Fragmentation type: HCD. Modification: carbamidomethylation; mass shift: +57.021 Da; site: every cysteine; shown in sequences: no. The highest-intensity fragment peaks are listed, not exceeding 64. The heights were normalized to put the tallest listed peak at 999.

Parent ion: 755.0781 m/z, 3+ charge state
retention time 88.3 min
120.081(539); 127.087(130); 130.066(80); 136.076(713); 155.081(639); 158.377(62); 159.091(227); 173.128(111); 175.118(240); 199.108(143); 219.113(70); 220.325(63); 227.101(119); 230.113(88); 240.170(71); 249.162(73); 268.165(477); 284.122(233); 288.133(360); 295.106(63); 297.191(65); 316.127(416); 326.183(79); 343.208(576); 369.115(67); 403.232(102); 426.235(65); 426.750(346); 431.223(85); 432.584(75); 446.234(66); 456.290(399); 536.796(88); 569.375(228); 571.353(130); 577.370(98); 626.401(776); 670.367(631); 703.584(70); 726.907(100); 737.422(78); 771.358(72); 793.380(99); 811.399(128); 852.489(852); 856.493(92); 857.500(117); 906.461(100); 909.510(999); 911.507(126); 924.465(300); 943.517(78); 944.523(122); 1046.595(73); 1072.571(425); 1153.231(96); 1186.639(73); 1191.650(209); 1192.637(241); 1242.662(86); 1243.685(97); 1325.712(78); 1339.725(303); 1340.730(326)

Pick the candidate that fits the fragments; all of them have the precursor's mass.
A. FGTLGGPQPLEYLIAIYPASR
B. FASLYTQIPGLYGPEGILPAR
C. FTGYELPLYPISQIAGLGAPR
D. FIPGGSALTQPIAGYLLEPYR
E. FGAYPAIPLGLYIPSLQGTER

FASLYTQIPGLYGPEGILPAR, candidate B. Per candidate, the matched b and y ions number 1 for A, 18 for B, 2 for C, 1 for D and 1 for E.

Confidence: 99%
Fragment annotation:
m/z 120.081: immonium F
m/z 127.087: internal PG-28
m/z 136.076: immonium Y
m/z 155.081: internal PG
m/z 175.118: y1
m/z 199.108: internal PE-28
m/z 219.113: b2
m/z 227.101: internal PE
m/z 230.113: internal TQ
m/z 268.165: internal IPG
m/z 284.122: internal GPE
m/z 288.133: b3-18
m/z 326.183: y3-17
m/z 343.208: y3
m/z 426.750: y8^2
m/z 456.290: y4
m/z 536.796: y10^2
m/z 569.375: y5
m/z 626.401: y6
m/z 670.367: y13^2
m/z 726.907: y14^2
m/z 737.422: y7-18
m/z 793.380: b7-18
m/z 811.399: b7
m/z 852.489: y8
m/z 906.461: b8-18
m/z 909.510: y9
m/z 924.465: b8
m/z 1072.571: y10
m/z 1191.650: b11
m/z 1242.662: y12
m/z 1339.725: y13
m/z 1340.730: y13 13C